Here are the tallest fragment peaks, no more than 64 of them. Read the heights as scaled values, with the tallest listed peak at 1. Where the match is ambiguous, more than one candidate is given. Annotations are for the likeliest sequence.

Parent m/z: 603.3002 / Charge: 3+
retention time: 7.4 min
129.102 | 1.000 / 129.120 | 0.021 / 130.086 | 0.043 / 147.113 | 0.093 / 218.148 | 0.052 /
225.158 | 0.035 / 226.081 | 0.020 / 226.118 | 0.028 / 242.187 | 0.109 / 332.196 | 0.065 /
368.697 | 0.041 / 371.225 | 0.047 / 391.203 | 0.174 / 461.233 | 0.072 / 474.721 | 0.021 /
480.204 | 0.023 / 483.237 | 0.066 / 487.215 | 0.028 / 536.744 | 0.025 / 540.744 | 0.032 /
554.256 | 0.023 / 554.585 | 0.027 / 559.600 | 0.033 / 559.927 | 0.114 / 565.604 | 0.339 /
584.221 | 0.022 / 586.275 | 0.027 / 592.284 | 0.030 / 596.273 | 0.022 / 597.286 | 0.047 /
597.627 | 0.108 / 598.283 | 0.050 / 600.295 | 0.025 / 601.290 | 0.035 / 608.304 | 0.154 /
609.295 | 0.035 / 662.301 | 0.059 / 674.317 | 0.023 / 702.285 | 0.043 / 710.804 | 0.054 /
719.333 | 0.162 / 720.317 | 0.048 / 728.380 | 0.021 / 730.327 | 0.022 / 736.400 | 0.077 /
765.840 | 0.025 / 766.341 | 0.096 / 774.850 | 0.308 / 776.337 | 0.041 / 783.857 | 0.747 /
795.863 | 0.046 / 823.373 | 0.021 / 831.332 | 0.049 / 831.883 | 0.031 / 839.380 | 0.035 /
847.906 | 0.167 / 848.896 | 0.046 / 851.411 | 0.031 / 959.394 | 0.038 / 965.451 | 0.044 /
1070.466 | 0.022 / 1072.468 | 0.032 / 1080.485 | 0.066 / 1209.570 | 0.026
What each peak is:
y1+ 147.113
y2+ 218.148
y3+ 332.196
y4+ 461.233
y5+ 608.304
y6+ 736.400
y6++ 368.697
y7+ 851.411
y8+ 965.451
y8++ 483.237
y9+ 1080.485
y9++ 540.744
y11++ 662.301
y12++ 719.333
y13++ 783.857
y14++ 847.906
y14+++ 565.604
b2+ 242.187
b3+ 371.225
b5+ 600.295
b6+ 728.380
b9+ 1072.468
b9++ 536.744
b11++ 674.317
b13++ 795.863
y1-H2O+ 129.102
y1-NH3+ 130.086
y8-NH3++ 474.721
y10-NH3++ 596.273
y12-NH3++ 710.804
y13-H2O++ 774.850
y14-NH3++ 839.380
b2-NH3+ 225.158
b10-NH3++ 592.284
b12-NH3++ 730.327
p-H2O+++ 597.286
p-NH3+++ 597.627
internal-KEND 487.215
Proposed peptide: LKENDKDNDKFENAK (99%)
Chemical formula: C76H122N22O29
Monoisotopic mass: 1806.8748 Da
Matched intensity: 80%
Bonds covered: 14 of 14
Taxon: Methanococcus maripaludis
Measured neutral mass: 1806.879 Da
Order not fixed by the main ion series: none

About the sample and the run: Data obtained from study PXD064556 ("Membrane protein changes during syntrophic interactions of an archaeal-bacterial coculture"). The study covers Nitratidesulfovibrio vulgaris str. Hildenborough and Methanococcus maripaludis S2. Sample details: treatment: monoculture; material: whole cells; medium: CCMA medium, anaerobic, 37 °C; time: stationary phase. Enzyme: trypsin. Spectra from Orbitrap Exploris 480, fragmentation method HCD.